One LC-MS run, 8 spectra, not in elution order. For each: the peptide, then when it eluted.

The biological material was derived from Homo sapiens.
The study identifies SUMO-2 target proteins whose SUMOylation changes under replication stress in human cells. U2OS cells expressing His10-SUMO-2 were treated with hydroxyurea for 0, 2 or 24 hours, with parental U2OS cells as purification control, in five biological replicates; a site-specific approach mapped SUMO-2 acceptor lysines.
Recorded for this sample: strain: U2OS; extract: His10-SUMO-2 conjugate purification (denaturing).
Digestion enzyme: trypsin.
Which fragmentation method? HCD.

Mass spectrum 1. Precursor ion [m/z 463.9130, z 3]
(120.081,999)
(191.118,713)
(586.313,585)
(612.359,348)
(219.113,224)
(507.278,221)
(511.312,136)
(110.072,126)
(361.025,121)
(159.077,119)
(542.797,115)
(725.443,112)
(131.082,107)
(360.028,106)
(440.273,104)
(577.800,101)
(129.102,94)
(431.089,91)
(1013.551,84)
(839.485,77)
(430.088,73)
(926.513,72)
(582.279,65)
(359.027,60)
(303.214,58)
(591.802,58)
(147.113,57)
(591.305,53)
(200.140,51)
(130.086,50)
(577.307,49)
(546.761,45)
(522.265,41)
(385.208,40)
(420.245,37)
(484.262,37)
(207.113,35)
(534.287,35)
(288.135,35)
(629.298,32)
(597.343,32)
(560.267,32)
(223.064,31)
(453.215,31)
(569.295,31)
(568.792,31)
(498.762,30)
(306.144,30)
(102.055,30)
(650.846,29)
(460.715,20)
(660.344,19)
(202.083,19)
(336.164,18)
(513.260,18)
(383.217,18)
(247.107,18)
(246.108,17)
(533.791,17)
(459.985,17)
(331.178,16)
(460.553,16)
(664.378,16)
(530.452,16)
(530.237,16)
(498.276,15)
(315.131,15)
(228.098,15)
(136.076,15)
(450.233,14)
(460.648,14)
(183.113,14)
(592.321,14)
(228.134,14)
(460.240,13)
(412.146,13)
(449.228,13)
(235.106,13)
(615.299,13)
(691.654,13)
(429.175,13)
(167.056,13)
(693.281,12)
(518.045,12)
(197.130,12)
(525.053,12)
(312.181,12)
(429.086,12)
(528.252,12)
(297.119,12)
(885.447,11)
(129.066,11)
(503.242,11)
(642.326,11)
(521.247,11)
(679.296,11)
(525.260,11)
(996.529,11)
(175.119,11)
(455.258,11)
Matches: {"AFSASSNLTAHRK": "high"}
Assigned peaks: 110.07 (imm H), 120.08 (imm F), 129.10 (y1-H2O), 130.09 (y1-NH3), 131.08 (SA-CO internal), 147.11 (y1), 159.08 (SA internal), 191.12 (a2), 200.14 (NL-CO internal), 202.08 (SN internal), 207.11 (FS-CO internal), 219.11 (b2), 228.10 (SAS-H2O internal), 228.13 (NL internal), 235.11 (FS internal), 246.11 (SAS internal), 288.14 (b3-H2O), 303.21 (y2), 306.14 (b3), 420.25 (y7^2+), 440.27 (y3), 498.28 (y9-H2O^2+), 498.76 (y9-NH3^2+), 507.28 (y9^2+), 511.31 (y4), 533.79 (y10-H2O^2+), 534.29 (y10-NH3^2+), 542.80 (y10^2+), 577.31 (y11-H2O^2+), 577.80 (y11-NH3^2+), 586.31 (y11^2+), 612.36 (y5), 650.85 (y12-H2O^2+), 725.44 (y6), 839.49 (y7), 926.51 (y8), 996.53 (y9-NH3), 1013.55 (y9)
tR = 23.7 min

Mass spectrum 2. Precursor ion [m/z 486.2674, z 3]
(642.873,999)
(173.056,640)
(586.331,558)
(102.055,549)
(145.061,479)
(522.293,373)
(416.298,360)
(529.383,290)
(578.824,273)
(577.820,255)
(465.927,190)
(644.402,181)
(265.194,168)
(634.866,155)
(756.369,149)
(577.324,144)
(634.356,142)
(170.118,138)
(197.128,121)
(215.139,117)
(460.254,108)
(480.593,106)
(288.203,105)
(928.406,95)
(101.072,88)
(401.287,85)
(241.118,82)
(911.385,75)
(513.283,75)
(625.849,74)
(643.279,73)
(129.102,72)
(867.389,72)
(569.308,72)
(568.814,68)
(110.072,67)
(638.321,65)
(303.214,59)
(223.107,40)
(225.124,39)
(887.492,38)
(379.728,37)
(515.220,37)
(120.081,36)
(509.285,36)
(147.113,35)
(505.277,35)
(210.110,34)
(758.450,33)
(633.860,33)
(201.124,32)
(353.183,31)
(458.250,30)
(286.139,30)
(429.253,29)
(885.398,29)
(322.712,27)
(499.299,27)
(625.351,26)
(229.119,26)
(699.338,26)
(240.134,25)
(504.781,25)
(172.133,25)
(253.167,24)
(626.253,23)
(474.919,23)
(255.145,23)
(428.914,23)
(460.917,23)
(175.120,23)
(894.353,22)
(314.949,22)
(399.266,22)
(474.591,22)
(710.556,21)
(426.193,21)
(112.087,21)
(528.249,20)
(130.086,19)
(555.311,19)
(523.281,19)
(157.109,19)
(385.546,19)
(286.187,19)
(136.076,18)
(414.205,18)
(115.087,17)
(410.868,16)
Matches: {"(+43.01)-ELQRENDLLRK": "high"}
Assigned peaks: 101.07 (imm Q), 102.06 (imm E), 112.09 (imm R-NH3), 129.10 (y1-H2O), 130.09 (y1-NH3), 145.06 (a1), 147.11 (y1), 173.06 (b1), 201.12 (DL-CO internal), 229.12 (DL internal), 265.19 (y4^2+), 286.14 (b2), 286.19 (y2-NH3), 303.21 (y2), 322.71 (y5^2+), 379.73 (y6^2+), 399.27 (y3-NH3), 414.21 (b3), 416.30 (y3), 428.91 (y10^3+), 480.59 (parent-NH3^3+), 515.22 (REND internal), 522.29 (y8^2+), 528.25 (QREN internal), 529.38 (y4), 577.32 (y9-H2O^2+), 577.82 (y9-NH3^2+), 586.33 (y9^2+), 633.86 (y10-H2O^2+), 634.36 (y10-NH3^2+), 642.87 (y10^2+), 644.40 (y5), 699.34 (b5), 758.45 (y6), 887.49 (y7), 911.39 (b7-NH3), 928.41 (b7)
tR = 43.0 min

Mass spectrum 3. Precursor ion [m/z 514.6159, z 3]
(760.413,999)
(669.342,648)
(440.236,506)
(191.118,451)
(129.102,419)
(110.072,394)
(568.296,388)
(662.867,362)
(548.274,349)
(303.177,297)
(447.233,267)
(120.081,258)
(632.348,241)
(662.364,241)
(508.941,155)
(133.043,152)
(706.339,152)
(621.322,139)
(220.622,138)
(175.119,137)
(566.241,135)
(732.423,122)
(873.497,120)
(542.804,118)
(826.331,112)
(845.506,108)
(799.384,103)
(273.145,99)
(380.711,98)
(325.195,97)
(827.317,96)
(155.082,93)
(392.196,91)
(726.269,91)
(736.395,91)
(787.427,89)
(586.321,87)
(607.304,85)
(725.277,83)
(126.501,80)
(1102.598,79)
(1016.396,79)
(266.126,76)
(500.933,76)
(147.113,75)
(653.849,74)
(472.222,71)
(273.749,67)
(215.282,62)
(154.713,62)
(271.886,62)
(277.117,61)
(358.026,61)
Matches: {"AFIRGSQLTQHQR": "high"}
Assigned peaks: 110.07 (imm H), 120.08 (imm F), 175.12 (y1), 191.12 (a2), 220.62 (y3^2+), 266.13 (QH internal), 303.18 (y2), 380.71 (b7^2+), 440.24 (y3), 447.23 (y7-NH3^2+), 508.94 (parent-NH3^3+), 542.80 (b10-H2O^2+), 568.30 (y4), 632.35 (b6), 653.85 (y11-NH3^2+), 662.36 (y11^2+), 662.87 (y11^2+ isotope), 669.34 (y5), 760.41 (b7), 873.50 (b8), 1102.60 (b10)
tR = 27.9 min

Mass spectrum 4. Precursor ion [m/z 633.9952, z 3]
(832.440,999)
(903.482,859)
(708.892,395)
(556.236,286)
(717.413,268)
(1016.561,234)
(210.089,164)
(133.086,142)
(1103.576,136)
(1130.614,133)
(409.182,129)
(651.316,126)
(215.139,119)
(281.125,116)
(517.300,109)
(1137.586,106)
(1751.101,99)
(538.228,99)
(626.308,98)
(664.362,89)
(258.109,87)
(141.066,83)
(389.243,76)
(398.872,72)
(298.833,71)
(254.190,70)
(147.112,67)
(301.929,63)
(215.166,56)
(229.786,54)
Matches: {"(+43.01)-PSAQEITNLADSLQLEK": "high"}
Assigned peaks: 141.07 (b1), 147.11 (y1), 210.09 (b2-H2O), 215.14 (IT internal), 258.11 (QE internal), 281.13 (b3-H2O), 389.24 (y3), 409.18 (b4-H2O), 517.30 (y4), 538.23 (b5-H2O), 556.24 (b5), 651.32 (b6-H2O), 664.36 (y12-NH3^2+), 717.41 (y6), 832.44 (y7), 903.48 (y8), 1016.56 (y9), 1130.61 (y10)
tR = 90.1 min

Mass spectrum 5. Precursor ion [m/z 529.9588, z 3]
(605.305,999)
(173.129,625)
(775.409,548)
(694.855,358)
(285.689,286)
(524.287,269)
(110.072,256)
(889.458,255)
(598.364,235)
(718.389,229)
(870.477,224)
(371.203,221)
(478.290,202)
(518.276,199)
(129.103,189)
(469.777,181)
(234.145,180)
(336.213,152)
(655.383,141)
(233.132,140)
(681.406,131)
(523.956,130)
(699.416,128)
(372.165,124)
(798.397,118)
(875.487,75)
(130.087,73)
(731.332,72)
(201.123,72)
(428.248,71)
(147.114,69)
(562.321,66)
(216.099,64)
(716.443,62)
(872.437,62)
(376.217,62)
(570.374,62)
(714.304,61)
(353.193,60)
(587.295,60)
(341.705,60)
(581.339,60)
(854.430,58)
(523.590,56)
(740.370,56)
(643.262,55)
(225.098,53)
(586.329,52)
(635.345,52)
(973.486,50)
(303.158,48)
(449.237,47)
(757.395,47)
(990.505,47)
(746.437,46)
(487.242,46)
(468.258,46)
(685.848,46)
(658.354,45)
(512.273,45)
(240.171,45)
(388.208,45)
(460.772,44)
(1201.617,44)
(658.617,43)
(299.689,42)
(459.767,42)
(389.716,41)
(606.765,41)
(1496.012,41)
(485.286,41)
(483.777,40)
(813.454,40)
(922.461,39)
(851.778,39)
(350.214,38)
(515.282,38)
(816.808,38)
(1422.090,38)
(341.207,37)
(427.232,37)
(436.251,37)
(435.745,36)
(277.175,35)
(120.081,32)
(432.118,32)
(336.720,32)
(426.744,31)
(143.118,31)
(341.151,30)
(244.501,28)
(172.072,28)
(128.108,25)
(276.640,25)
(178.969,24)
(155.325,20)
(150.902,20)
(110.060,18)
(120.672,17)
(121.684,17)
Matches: {"KREALTNGLSFHSK": "high"}
Assigned peaks: 110.07 (imm H), 120.08 (imm F), 129.10 (y1-H2O), 130.09 (y1-NH3), 147.11 (y1), 172.07 (NG internal), 173.13 (LS-CO internal), 201.12 (LS internal), 216.10 (TN internal), 225.10 (HS internal), 234.15 (y2), 299.69 (b5^2+), 303.16 (y5^2+), 341.21 (b6-H2O^2+), 350.21 (b6^2+), 353.19 (y3-H2O), 371.20 (y3), 372.17 (SFH internal), 388.21 (y7^2+), 426.74 (b8-H2O^2+), 427.23 (b8-NH3^2+), 435.75 (b8^2+), 436.25 (b8^2+ isotope), 468.26 (b4-NH3), 483.78 (b9-NH3^2+), 485.29 (b4), 487.24 (y9-NH3^2+), 518.28 (y4), 523.96 (parent-H2O^3+), 524.29 (parent-NH3^3+), 570.37 (a5), 581.34 (b5-NH3), 587.30 (y5-H2O), 598.36 (b5), 605.31 (y5), 681.41 (b6-H2O), 699.42 (b6), 718.39 (y6), 757.40 (y7-H2O), 775.41 (y7), 813.45 (b7), 870.48 (b8), 872.44 (y8-NH3), 889.46 (y8), 973.49 (y9-NH3), 990.51 (y9)
tR = 30.0 min

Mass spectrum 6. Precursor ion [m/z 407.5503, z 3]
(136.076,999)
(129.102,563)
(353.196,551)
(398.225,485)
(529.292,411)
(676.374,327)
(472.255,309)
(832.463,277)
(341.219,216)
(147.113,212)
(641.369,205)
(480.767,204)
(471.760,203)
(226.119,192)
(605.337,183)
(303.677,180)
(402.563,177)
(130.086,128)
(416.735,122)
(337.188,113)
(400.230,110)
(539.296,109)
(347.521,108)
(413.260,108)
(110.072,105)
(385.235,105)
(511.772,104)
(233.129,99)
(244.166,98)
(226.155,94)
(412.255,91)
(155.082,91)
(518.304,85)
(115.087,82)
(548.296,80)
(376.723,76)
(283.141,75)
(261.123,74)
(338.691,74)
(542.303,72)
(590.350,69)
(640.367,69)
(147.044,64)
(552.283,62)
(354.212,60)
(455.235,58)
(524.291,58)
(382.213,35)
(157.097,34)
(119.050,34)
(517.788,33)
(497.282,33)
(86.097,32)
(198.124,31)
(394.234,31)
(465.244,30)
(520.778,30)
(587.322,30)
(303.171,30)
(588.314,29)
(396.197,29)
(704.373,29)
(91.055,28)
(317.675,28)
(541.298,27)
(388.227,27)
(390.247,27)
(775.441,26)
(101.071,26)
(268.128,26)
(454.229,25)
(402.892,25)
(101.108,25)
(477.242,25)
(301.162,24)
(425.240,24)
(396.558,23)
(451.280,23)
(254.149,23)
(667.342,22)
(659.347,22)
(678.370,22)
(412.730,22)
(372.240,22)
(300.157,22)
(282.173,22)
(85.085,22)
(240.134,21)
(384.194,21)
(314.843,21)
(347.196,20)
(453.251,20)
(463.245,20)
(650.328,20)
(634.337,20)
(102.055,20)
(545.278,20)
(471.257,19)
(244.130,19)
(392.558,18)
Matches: {"YPQGVASQRSK": "high"}
Assigned peaks: 101.07 (imm Q), 101.11 (imm K), 129.10 (y1-H2O), 130.09 (y1-NH3), 136.08 (imm Y), 147.11 (y1), 157.10 (GV internal), 198.12 (PQ-CO internal), 226.12 (PQ internal), 233.13 (a2), 261.12 (b2), 283.14 (PQG internal), 303.17 (y5^2+), 338.69 (y6^2+), 353.20 (y10^3+), 372.24 (y3-H2O), 388.23 (y7^2+), 390.25 (y3), 416.74 (y8^2+), 471.76 (y9-H2O^2+), 472.26 (y9-NH3^2+), 480.77 (y9^2+), 518.30 (y4), 520.78 (y10-NH3^2+), 529.29 (y10^2+), 545.28 (b5), 587.32 (y5-H2O), 588.31 (y5-NH3), 605.34 (y5), 659.35 (y6-NH3), 676.37 (y6), 775.44 (y7), 832.46 (y8)
tR = 16.7 min

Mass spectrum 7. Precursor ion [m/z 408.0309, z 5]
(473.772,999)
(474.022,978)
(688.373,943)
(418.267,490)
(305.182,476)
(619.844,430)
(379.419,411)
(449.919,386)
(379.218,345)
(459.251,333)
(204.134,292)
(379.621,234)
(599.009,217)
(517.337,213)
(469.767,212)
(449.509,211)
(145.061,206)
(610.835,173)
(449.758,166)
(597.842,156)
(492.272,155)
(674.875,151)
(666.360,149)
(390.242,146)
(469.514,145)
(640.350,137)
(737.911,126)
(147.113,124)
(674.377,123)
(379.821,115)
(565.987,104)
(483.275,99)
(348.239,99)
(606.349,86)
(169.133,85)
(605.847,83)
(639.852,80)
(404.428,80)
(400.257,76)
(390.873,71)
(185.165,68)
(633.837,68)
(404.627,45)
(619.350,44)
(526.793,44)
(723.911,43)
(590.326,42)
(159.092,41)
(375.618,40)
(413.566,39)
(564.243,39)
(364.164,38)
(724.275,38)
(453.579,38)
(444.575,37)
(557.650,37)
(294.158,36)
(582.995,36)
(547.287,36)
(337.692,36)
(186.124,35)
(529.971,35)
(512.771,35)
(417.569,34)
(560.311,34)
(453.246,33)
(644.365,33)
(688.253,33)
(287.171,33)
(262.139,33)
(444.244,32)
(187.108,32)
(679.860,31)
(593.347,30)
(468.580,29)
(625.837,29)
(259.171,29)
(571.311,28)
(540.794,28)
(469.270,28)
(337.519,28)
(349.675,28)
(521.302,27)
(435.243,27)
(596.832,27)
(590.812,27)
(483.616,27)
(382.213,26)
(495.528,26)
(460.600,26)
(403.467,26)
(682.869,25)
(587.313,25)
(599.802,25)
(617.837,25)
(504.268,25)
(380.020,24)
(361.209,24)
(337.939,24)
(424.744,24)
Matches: {"GSPVRC(+57.02)GQAVRLTHVLTGK": "high"}
Assigned peaks: 145.06 (b2), 147.11 (y1), 186.12 (y2-H2O), 187.11 (y2-NH3), 204.13 (y2), 259.17 (y5^2+), 287.17 (y3-H2O), 305.18 (y3), 379.22 (y17^5+), 379.42 (y17^5+ isotope), 379.62 (y17^5+ 2nd isotope), 379.82 (y17^5+ 3rd isotope), 400.26 (y4-H2O), 404.43 (parent-H2O^5+), 404.63 (parent-NH3^5+), 418.27 (y4), 517.34 (y5), 565.99 (y15^3+), 599.01 (y16^3+), 682.87 (b13-H2O^2+)
tR = 44.9 min

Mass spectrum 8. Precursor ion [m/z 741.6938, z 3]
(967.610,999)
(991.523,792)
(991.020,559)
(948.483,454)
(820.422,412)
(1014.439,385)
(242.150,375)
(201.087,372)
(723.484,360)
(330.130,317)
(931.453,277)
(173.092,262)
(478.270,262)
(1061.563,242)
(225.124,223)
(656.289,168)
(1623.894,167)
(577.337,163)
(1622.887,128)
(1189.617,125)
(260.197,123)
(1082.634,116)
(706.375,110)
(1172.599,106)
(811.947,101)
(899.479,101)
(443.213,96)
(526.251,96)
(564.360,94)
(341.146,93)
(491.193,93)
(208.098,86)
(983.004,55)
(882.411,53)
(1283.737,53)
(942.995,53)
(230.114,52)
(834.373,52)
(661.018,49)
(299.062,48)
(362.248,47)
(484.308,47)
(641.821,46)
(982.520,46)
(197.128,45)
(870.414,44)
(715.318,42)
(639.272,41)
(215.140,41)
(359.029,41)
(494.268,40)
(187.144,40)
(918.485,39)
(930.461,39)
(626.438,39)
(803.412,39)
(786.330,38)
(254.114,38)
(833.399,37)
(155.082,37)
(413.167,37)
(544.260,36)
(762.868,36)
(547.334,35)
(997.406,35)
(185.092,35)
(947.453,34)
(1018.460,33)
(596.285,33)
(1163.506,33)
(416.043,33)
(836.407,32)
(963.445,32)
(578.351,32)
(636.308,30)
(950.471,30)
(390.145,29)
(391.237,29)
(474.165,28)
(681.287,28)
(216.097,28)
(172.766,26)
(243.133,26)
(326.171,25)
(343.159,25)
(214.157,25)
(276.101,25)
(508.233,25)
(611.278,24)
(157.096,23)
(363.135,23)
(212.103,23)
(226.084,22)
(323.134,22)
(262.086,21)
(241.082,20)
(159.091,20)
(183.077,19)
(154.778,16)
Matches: {"AEELTQTNM(+15.99)QLQNEVSMLK": "high"}
Assigned peaks: 173.09 (a2), 183.08 (b2-H2O), 201.09 (b2), 260.20 (y2), 330.13 (b3), 343.16 (NEV internal), 363.14 (TNM(+15.99) internal), 390.15 (NM(+15.99)Q internal), 391.24 (y3), 443.21 (b4), 478.27 (y4), 491.19 (QTNM(+15.99) internal), 526.25 (b5-H2O), 544.26 (b5), 577.34 (y5), 706.38 (y6), 820.42 (y7), 882.41 (y15-NH3^2+), 931.45 (y8-NH3), 948.48 (y8), 1061.56 (y9), 1172.60 (y10-NH3), 1189.62 (y10)
tR = 66.2 min